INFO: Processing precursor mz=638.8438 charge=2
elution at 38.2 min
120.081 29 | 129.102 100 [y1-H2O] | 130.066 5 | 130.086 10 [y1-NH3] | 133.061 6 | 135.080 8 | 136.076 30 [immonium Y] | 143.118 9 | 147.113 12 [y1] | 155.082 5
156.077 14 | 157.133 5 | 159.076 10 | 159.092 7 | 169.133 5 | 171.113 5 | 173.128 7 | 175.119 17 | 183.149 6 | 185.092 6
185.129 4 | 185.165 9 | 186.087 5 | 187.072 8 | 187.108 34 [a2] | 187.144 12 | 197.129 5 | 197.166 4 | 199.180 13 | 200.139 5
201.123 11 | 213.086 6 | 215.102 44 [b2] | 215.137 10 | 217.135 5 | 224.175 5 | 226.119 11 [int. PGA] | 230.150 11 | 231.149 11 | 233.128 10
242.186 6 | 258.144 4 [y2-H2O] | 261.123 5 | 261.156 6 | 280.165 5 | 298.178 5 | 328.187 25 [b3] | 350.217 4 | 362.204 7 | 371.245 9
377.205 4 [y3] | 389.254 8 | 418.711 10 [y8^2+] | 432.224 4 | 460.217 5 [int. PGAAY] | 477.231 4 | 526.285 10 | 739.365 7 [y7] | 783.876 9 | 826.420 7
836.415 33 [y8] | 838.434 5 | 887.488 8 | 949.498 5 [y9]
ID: DVILPGAAYTEK (99%)
PTMs: none
Calculated mass: 1275.6711 Da
Precursor error: +1.5 ppm
Intensity explained: 47%
From protein: NADH-ubiquinone oxidoreductase 75 kDa subunit, mitochondrial (Ndufs1, Q91VD9)
Organism: Mus musculus
Cleavage: one end was not made by the enzyme
Residues whose order the peaks leave open: D1-V2, G6-Y9, T10-E11

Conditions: The specimen is from Mus musculus. Cleavage enzyme: trypsin. Precursors were fragmented using HCD; instrument: Q Exactive HF.